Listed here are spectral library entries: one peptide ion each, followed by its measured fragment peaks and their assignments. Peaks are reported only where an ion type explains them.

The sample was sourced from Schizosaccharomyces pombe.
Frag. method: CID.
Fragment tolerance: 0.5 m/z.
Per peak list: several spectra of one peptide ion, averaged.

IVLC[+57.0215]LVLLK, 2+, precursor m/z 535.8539
185.10 10 a2
213.20 15 b2
373.30 10 y3
430.00 17 y7++
472.50 5 y4
526.80 17 parent-H2O++
585.50 7 y5
698.30 7 b6
745.50 20 y6
746.50 4 y6 13C
811.60 6 b7
858.50 100 y7
859.50 17 y7 13C
957.50 4 y8
Chance of being right: 99%